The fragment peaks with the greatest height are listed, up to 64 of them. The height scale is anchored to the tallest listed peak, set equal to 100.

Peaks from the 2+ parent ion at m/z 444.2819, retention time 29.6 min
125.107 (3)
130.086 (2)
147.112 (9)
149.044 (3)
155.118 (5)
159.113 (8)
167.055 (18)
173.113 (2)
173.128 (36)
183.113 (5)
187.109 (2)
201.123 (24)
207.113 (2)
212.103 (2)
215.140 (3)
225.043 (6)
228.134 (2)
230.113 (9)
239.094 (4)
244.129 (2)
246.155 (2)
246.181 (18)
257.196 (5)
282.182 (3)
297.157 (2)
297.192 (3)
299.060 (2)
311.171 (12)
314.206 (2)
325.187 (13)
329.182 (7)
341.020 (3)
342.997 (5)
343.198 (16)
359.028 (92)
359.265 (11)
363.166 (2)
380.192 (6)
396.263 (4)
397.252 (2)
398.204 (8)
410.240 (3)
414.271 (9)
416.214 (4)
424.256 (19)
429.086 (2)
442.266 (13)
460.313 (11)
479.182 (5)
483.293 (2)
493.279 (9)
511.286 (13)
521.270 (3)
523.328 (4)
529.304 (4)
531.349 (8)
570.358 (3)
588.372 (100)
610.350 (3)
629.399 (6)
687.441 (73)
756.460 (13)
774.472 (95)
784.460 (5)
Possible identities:
1) LSVGATIVK [near certain]
Formula: C40H74N10O12; Mass error: +0.5 ppm; Bond coverage: 8 of 8; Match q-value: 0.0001; Observed mass: 886.549 Da; Order not fixed by the main ion series: none
Peak identities: 588.372 (y6), 774.472 (y8), 687.441 (y7), 173.128 (a2), 201.123 (b2), 246.181 (y2), 343.198 (GATI internal), 756.460 (y8-H2O), 511.286 (b6-H2O), 359.265 (y3), 460.313 (y4), 147.112 (y1), 230.113 (GAT internal), 531.349 (y5), 159.113 (SV-CO internal), 329.182 (VGAT internal), 183.113 (b2-H2O), 282.182 (b3-H2O), 215.140 (TI internal), 570.358 (y6-H2O), 410.240 (b5-H2O), 212.103 (GAT-H2O internal), 130.086 (y1-NH3), 228.134 (VGA internal), 244.129 (SVG internal), 314.206 (TIV internal), 187.109 (SV internal)

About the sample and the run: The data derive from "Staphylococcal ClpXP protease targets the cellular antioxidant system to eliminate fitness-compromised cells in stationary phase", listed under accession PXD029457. The analysed material came from Staphylococcus aureus. The study asks how Staphylococcus aureus maintains population fitness in stationary phase after growth with excess glucose, proposing that acetate-induced protein damage triggers ClpXP-dependent cell death by degrading antioxidant capacity. Proteomes of a clpP mutant and wild type were compared in stationary phase, with three biological replicates per group. Peptides were produced with trypsin as the protease. These spectra were measured on Orbitrap Fusion Lumos.